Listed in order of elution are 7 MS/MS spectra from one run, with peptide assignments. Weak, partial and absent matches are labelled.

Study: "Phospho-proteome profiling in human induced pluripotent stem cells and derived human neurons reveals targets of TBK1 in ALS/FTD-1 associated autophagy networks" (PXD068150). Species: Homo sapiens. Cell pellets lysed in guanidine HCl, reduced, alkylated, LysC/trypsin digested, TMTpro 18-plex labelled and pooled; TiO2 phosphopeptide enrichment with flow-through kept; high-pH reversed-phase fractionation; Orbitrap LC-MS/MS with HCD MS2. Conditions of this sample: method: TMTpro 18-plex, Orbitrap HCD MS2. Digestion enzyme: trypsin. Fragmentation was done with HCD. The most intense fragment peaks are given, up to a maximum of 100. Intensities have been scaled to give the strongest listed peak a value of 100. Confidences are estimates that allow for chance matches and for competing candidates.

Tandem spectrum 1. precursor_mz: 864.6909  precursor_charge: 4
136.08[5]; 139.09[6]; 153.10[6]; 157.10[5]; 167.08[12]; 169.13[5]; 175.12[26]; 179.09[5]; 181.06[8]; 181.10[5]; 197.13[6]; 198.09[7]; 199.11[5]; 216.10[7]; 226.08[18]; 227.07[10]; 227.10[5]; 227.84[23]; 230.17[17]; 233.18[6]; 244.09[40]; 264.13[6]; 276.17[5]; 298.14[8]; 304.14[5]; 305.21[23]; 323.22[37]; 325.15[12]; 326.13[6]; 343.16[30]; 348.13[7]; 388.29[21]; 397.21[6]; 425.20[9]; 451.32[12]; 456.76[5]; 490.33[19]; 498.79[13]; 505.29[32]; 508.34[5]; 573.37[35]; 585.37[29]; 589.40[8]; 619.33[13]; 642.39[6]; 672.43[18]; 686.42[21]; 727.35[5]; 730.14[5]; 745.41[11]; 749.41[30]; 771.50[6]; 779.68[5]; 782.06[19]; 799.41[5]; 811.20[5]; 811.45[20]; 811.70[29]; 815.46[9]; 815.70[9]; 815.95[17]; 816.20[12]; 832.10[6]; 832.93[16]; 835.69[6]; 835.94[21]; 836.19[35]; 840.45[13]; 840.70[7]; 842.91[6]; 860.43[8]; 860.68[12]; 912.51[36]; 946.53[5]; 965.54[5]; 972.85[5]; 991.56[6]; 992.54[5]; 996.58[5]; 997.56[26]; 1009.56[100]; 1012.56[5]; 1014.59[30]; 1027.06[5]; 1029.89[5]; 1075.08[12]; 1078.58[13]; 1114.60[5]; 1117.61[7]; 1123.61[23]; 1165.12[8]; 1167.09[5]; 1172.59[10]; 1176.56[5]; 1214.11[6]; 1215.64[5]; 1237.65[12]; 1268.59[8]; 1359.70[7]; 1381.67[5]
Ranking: {"(+304.21)-QDVVGK(+304.21)T(+79.97)PPSTTVGSHS(+79.97)PPETPVLTR": "low", "(+304.21)-QDVVGK(+304.21)TPPSTT(+79.97)VGSHS(+79.97)PPETPVLTR": "very low", "(+304.21)-QDVVGK(+304.21)TPPS(+79.97)TTVGSHS(+79.97)PPETPVLTR": "very low", "(+304.21)-QDVVGK(+304.21)TPPST(+79.97)TVGSHS(+79.97)PPETPVLTR": "very low"}
The doubt is over which residue is modified.
Species: Homo sapiens
Labelled peaks under the best match:
- y1, 175.12
- y2, 276.17
- cleaved tag, 305.21
- internal PPET, 425.20
- y8²⁺, 456.76
- y9²⁺, 505.29
- y5, 585.37
- internal VGK(+304.21), 589.40
- y6, 686.42
- y7, 815.46
- b10-H2O²⁺, 840.45
- precursor-NH3⁴⁺, 860.43
- precursor-NH3⁴⁺ isotope, 860.68
- y8, 912.51
- y9-H2O, 991.56
- y9-NH3, 992.54
- y9, 1009.56
- y10-H3PO4, 1078.58
- y10, 1176.56
- y11-H3PO4, 1215.64
- y13-H3PO4, 1359.70

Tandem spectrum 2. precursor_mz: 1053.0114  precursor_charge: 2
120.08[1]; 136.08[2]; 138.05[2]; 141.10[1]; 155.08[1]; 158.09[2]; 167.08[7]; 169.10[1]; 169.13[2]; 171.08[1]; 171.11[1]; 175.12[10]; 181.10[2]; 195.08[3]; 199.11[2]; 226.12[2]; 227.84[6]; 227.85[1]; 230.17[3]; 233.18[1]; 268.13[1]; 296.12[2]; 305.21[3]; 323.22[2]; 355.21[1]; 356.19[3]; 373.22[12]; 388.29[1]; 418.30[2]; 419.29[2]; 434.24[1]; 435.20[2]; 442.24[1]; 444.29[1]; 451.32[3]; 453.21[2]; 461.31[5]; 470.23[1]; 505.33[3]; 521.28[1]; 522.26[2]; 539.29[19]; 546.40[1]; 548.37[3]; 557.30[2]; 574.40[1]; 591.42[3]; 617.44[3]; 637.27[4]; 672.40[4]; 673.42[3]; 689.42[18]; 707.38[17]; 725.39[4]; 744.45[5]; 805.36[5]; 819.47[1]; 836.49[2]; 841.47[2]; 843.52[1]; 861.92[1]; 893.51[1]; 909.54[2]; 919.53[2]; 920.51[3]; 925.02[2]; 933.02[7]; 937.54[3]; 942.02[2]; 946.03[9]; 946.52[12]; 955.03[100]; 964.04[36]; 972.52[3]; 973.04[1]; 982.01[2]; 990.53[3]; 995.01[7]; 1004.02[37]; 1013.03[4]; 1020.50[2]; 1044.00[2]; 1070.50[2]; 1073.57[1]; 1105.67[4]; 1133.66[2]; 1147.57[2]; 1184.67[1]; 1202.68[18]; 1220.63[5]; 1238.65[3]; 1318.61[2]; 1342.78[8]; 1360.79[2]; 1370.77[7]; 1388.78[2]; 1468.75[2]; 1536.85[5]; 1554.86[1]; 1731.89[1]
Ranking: {"(+304.21)-RIDFTPVS(+79.97)PAPS(+79.97)PTR": "high"}
Backbone bonds with an ion: 10 of 14
Species: Homo sapiens
Stretches of unproven order: P6-V7, P9-A10, P11-S12, P13-T14
Labelled peaks:
- imm F, 120.08
- y1-NH3, 158.09
- y1, 175.12
- cleaved tag, 305.21
- y3-H2O, 355.21
- y3-NH3, 356.19
- y3, 373.22
- y4-H3PO4, 442.24
- b1, 461.31
- y5-H3PO4, 539.29
- a2, 546.40
- b2, 574.40
- y5, 637.27
- b3-NH3, 672.40
- b3, 689.42
- y7-H3PO4, 707.38
- y7, 805.36
- b4-NH3, 819.47
- b4, 836.49
- a5, 909.54
- b5-H2O, 919.53
- b5-NH3, 920.51
- b5, 937.54
- precursor-H3PO4²⁺, 1004.02
- precursor-H2O²⁺, 1044.00
- y10-H3PO4, 1070.50
- a7, 1105.67
- b7, 1133.66
- b8-H3PO4, 1202.68
- y12-H3PO4, 1318.61
- b10-H3PO4, 1370.77
- b10, 1468.75

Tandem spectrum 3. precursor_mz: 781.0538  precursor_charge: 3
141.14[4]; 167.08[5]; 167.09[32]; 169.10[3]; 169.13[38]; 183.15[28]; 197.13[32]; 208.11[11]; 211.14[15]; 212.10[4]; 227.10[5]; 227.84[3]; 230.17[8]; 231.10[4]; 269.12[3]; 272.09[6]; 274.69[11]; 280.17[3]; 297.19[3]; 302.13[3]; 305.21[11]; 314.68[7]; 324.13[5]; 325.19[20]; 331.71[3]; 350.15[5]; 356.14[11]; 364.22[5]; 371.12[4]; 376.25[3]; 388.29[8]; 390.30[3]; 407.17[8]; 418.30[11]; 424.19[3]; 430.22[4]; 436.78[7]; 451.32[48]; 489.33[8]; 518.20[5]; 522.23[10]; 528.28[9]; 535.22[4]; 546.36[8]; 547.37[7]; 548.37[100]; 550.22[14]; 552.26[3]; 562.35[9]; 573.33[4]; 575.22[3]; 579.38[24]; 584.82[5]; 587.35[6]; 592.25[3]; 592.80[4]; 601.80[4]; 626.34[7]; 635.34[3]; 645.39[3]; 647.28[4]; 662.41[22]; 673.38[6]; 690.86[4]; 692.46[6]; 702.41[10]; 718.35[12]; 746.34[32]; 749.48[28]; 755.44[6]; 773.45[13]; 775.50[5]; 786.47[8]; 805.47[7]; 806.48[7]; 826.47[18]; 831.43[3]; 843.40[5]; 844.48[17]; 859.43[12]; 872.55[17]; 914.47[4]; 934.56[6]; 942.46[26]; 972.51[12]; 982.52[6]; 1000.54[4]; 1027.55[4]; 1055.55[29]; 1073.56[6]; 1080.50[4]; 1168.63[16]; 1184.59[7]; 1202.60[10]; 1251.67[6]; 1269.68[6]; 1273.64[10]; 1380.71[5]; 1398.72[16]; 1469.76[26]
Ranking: {"(+304.21)-LAGSS(+79.97)AASS(+79.97)PNGQGLQK(+304.21)": "low", "(+304.21)-LAGS(+79.97)SAASS(+79.97)PNGQGLQK(+304.21)": "very low", "(+304.21)-LAGSS(+79.97)AAS(+79.97)SPNGQGLQK(+304.21)": "very low"}
The doubt is over which residue is modified.
Species: Homo sapiens
Labelled peaks under the best match:
- internal PNG, 269.12
- cleaved tag, 305.21
- a1, 390.30
- b1, 418.30
- y1, 451.32
- b2, 489.33
- b3, 546.36
- y2-NH3, 562.35
- y8²⁺, 573.33
- y2, 579.38
- y3, 692.46
- b5-H3PO4, 702.41
- y4, 749.48
- b6-H3PO4, 773.45
- b7-H3PO4, 844.48
- a7, 914.47
- y6, 934.56
- b7, 942.46

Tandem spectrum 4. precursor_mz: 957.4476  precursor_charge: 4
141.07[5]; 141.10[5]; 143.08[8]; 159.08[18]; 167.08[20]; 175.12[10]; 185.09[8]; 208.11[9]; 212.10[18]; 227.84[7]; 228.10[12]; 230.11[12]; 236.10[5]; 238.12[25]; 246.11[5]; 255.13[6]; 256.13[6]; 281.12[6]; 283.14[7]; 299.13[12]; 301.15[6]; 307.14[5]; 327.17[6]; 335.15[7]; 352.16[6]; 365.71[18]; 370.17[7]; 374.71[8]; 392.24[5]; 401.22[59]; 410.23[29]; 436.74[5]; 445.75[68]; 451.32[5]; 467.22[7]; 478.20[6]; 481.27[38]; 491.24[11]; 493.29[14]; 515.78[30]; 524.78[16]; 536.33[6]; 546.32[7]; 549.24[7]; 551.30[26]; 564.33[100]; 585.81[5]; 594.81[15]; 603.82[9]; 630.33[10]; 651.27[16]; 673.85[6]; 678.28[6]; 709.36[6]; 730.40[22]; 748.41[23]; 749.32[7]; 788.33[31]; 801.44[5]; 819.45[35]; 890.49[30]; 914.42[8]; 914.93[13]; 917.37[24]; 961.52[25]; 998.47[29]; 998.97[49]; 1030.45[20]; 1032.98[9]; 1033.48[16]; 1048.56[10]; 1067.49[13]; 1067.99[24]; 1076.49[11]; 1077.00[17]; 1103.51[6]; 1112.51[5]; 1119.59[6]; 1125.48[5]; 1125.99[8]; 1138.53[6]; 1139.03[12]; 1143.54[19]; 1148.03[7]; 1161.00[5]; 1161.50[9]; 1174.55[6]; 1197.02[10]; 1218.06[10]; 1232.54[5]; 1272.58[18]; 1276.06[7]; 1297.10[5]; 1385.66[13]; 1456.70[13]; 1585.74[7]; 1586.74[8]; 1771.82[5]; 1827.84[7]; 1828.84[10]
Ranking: {"(+304.21)-STAPSAAASASASAAASS(+79.97)PAGGGAEALELLEHC(+57.02)GVC(+57.02)R": "medium", "(+304.21)-STAPSAAASAS(+79.97)ASAAASSPAGGGAEALELLEHC(+57.02)GVC(+57.02)R": "very low"}
The doubt is over which residue is modified.
Species: Homo sapiens
Labelled peaks under the best match:
- y1, 175.12
- internal SAA-H2O, 212.10
- internal SAS-H2O, 228.10
- internal SAA, 230.11
- internal APS-H2O, 238.12
- internal SAS, 246.11
- internal APS, 256.13
- internal PAGG, 283.14
- internal SAAA, 301.15
- internal APSA, 327.17
- y2, 335.15
- b1, 392.24
- y4, 491.24
- b2, 493.29
- a3, 536.33
- b3-H2O, 546.32
- b3, 564.33
- y5, 651.27
- b5-H2O, 730.40
- b5, 748.41
- y6, 788.33
- b6-H2O, 801.44
- b6, 819.45
- b7, 890.49
- y17²⁺, 914.42
- y17²⁺ isotope, 914.93
- y7, 917.37
- b8, 961.52
- y19²⁺, 998.47
- y19²⁺ isotope, 998.97
- y8, 1030.45
- y20-H3PO4²⁺, 1032.98
- y20-H3PO4²⁺ isotope, 1033.48
- b9, 1048.56
- y21-H3PO4²⁺, 1076.49
- y21-H3PO4²⁺ isotope, 1077.00
- b10, 1119.59
- y21²⁺, 1125.48
- y21²⁺ isotope, 1125.99
- y9, 1143.54
- y22²⁺, 1161.00
- y22²⁺ isotope, 1161.50
- y10, 1272.58
- y11, 1385.66
- y12, 1456.70
- y13, 1585.74
- y13 isotope, 1586.74
- y17, 1827.84
- y17 isotope, 1828.84

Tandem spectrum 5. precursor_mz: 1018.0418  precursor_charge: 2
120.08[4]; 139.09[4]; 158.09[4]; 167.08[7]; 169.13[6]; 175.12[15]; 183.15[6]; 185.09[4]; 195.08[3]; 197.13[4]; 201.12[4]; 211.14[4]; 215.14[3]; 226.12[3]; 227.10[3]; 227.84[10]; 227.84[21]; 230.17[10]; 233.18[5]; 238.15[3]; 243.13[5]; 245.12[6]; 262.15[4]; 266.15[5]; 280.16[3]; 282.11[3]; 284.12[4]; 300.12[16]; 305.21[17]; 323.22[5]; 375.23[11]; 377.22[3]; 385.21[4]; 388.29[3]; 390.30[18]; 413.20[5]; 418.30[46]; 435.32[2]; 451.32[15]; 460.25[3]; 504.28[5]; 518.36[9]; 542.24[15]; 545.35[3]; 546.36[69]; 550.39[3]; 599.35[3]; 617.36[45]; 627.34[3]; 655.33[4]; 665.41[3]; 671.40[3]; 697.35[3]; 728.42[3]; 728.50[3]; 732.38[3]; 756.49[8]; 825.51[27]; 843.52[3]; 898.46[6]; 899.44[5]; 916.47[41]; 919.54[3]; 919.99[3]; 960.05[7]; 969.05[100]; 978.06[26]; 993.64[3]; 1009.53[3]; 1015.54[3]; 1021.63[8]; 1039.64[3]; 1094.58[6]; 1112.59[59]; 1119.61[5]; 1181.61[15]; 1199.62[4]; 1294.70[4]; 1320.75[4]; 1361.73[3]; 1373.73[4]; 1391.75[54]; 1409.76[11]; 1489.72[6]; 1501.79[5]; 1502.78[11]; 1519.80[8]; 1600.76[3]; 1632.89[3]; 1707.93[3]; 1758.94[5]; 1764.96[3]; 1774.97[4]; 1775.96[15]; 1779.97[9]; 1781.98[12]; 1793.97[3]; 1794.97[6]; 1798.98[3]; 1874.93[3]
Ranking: {"(+304.21)-LQPLS(+79.97)PVPSDIEISR": "high"}
Backbone bonds with an ion: 12 of 14
Species: Homo sapiens
Stretches of unproven order: P3-L4, P8-S9
Labelled peaks:
- y1-NH3, 158.09
- internal PS-H2O, 167.08
- internal PV-CO, 169.13
- y1, 175.12
- internal PL-CO, 183.15
- internal PS, 185.09
- internal PV, 197.13
- internal IS, 201.12
- internal PL, 211.14
- internal IE-CO, 215.14
- internal QP, 226.12
- internal IE, 243.13
- y2-NH3, 245.12
- y2, 262.15
- internal PSD-H2O, 282.11
- internal PSD, 300.12
- cleaved tag, 305.21
- y3, 375.23
- a1, 390.30
- internal PSDI, 413.20
- b1, 418.30
- y4, 504.28
- a2, 518.36
- internal PSDIE, 542.24
- b2, 546.36
- y5-H2O, 599.35
- y5, 617.36
- internal PSDIEI, 655.33
- a4, 728.50
- y6, 732.38
- b4, 756.49
- b5-H3PO4, 825.51
- y8-H2O, 898.46
- y8-NH3, 899.44
- y8, 916.47
- precursor-H3PO4²⁺, 969.05
- precursor-NH3²⁺, 1009.53
- y9, 1015.54
- b7-H3PO4, 1021.63
- y10-H2O, 1094.58
- y10, 1112.59
- b7, 1119.61
- y11-H3PO4, 1181.61
- y12-H3PO4, 1294.70
- b10-H3PO4, 1320.75
- y13-H3PO4, 1391.75
- y13, 1489.72
- y14-H3PO4, 1519.80
- y14-NH3, 1600.76

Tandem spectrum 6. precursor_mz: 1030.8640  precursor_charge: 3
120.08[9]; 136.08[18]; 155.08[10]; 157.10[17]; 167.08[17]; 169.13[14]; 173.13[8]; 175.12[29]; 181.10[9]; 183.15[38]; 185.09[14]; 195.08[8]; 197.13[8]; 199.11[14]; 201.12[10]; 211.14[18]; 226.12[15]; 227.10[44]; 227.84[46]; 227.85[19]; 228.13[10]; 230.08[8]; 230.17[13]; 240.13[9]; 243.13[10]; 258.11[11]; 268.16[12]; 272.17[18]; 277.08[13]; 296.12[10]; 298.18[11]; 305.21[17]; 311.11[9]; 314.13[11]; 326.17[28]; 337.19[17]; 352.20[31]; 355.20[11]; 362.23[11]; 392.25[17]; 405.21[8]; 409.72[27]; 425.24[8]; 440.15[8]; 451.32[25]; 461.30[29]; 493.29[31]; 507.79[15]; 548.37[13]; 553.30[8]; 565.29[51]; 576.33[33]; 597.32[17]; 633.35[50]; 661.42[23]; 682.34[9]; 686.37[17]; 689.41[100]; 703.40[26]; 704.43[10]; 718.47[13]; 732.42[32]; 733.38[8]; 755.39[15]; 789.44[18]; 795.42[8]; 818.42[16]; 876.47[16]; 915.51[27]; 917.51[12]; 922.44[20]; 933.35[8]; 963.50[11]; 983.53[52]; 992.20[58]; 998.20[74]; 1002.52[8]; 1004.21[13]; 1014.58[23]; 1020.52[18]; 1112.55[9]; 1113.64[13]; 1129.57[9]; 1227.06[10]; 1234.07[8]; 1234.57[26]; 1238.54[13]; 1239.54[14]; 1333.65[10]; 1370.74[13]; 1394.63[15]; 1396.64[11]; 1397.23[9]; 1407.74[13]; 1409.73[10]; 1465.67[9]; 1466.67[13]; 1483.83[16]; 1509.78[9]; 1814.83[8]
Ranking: {"(+304.21)-STPVPEVVQELPLTS(+79.97)PVDDFRQPR": "fairly high", "(+304.21)-STPVPEVVQELPLT(+79.97)SPVDDFRQPR": "very low"}
The doubt is over which residue is modified.
Backbone bonds with an ion: 13 of 23
Species: Homo sapiens
Stretches of unproven order: P3-V4, P5-E6, Q9-E10, P12-S15, P16-D18, F20-Q22
Labelled peaks under the best match:
- imm F, 120.08
- y1, 175.12
- y2, 272.17
- internal TPV, 298.18
- cleaved tag, 305.21
- internal VPE, 326.17
- y5²⁺, 352.20
- b1, 392.25
- y6²⁺, 409.72
- internal VPEV, 425.24
- b2, 493.29
- internal PEVVQ, 553.30
- y9²⁺, 565.29
- a4, 661.42
- internal PEVVQE, 682.34
- y5-NH3, 686.37
- b4, 689.41
- y5, 703.40
- y13-H3PO4²⁺, 755.39
- y6, 818.42
- b6, 915.51
- precursor-H3PO4³⁺, 998.20
- b7, 1014.58
- y9-NH3, 1112.55
- b8, 1113.64
- y9, 1129.57
- b10, 1370.74
- b23-H3PO4²⁺, 1409.73
- b11, 1483.83
- y13-H3PO4, 1509.78

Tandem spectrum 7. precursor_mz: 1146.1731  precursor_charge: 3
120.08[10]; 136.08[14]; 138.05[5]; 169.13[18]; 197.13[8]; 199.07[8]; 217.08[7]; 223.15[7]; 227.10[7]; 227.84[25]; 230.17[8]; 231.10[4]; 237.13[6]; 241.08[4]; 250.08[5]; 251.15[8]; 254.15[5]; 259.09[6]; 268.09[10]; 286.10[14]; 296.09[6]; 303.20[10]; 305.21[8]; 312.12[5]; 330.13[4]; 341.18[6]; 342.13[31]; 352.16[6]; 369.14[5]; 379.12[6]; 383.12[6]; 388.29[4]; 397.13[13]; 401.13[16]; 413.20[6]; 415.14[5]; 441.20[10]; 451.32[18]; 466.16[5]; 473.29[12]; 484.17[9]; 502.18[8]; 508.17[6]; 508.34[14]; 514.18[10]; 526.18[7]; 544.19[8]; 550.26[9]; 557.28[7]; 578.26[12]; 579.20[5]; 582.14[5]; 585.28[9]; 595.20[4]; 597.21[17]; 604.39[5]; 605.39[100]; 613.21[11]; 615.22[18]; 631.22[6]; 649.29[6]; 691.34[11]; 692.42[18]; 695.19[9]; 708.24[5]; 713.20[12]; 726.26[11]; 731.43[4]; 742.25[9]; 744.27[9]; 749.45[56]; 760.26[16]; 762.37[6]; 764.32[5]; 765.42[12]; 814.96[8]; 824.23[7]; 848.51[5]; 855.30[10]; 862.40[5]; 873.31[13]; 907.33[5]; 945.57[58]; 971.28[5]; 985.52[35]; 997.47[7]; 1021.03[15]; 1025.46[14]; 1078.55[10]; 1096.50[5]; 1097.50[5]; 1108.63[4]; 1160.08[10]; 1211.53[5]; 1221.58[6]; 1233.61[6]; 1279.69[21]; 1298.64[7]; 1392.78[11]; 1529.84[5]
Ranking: {"(+42.01)-ASES(+79.97)DTEEFYDAPEDVHLGGGYPVGSPGK(+304.21)": "medium", "(+42.01)-ASESDT(+79.97)EEFYDAPEDVHLGGGYPVGSPGK(+304.21)": "very low", "(+42.01)-AS(+79.97)ESDTEEFYDAPEDVHLGGGYPVGSPGK(+304.21)": "very low"}
The doubt is over which residue is modified.
Species: Homo sapiens
Labelled peaks under the best match:
- imm F, 120.08
- imm Y, 136.08
- internal PV-CO, 169.13
- internal PV, 197.13
- internal SE-H2O, 199.07
- internal SE, 217.08
- internal HL-CO, 223.15
- internal PE, 227.10
- internal TE, 231.10
- internal VH, 237.13
- internal EE-H2O, 241.08
- internal HL, 251.15
- internal PVG, 254.15
- internal EE, 259.09
- y3²⁺, 303.20
- cleaved tag, 305.21
- b3-H2O, 312.12
- b3, 330.13
- internal PVGS, 341.18
- internal PED, 342.13
- internal DVH, 352.16
- internal PEDV, 441.20
- y1, 451.32
- y7²⁺, 473.29
- y2, 508.34
- b5-H3PO4, 514.18
- internal PEDVH, 578.26
- y3, 605.39
- b6-H3PO4, 615.22
- internal PEDVHL, 691.34
- y4, 692.42
- b6-H2O, 695.19
- b6, 713.20
- y5-H2O, 731.43
- b7-H3PO4, 744.27
- y5, 749.45
- y13²⁺, 765.42
- y14²⁺, 814.96
- b7-H2O, 824.23
- y6, 848.51
- b8-H3PO4, 873.31
- y7, 945.57
- b8, 971.28
- y17²⁺, 985.52
- y18²⁺, 1021.03
- y19²⁺, 1078.55
- y8, 1108.63
- y20²⁺, 1160.08
- y21²⁺, 1233.61
- y11, 1279.69
- y12, 1392.78
- y13, 1529.84